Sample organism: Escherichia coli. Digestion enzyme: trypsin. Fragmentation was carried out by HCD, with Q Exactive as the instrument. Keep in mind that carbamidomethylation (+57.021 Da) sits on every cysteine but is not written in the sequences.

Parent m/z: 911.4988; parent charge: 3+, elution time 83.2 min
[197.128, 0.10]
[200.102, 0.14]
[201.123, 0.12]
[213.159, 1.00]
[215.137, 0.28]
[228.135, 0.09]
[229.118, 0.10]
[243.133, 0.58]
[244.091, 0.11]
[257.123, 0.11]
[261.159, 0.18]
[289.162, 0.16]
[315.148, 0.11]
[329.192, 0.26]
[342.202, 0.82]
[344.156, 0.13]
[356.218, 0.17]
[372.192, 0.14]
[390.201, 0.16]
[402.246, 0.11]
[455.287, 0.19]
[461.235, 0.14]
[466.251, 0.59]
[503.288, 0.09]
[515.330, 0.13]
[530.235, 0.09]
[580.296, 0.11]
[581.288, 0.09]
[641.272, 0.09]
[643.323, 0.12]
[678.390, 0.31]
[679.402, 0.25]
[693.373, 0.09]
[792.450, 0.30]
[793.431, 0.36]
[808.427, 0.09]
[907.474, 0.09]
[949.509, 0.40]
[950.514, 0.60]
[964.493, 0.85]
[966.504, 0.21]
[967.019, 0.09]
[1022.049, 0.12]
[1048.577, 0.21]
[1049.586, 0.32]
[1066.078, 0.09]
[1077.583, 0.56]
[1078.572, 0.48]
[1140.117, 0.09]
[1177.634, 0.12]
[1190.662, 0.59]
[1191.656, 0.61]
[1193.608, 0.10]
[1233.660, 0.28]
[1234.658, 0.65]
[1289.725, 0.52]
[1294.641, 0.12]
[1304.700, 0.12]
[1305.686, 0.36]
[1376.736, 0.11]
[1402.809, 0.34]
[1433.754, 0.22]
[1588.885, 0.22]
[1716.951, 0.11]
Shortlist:
1) VLELFAQSGAQWLVILGDVLNHGPR (confidence 99%)
Modifications: none; Calculated monoisotopic mass: 2731.4810 Da; Explained intensity: 59%; Bond coverage: 17 of 24; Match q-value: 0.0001; Precursor neutral mass: 2731.475 Da; Order taken from the database: V1-L2, A6-A10, G23-R25
Fragment ions: {"200.102": "AQ internal", "213.159": "b2", "215.137": "LE-CO internal", "228.135": "LN internal", "243.133": "LE internal", "257.123": "GAQ internal", "261.159": "LF internal", "315.148": "QW internal", "329.192": "y3", "342.202": "b3", "344.156": "AQSG internal", "356.218": "LEL internal", "372.192": "ELF-H2O internal", "390.201": "ELF internal", "455.287": "b4", "466.251": "y4", "503.288": "LELF internal", "580.296": "y5", "693.373": "y6", "792.450": "y7", "907.474": "y8", "964.493": "y9", "1022.049": "y19-NH3^2+", "1066.078": "y20^2+", "1077.583": "y10", "1190.662": "y11", "1191.656": "y11 isotope", "1289.725": "y12", "1402.809": "y13", "1588.885": "y14", "1716.951": "y15"}
Likely also present: DSWGAAGQVGVDYLINR [z=2] - y2 289.162, y3 402.246, y4 515.330, y5 678.390, y8 949.509, y9 1048.577, y11 1233.660, y12 1304.700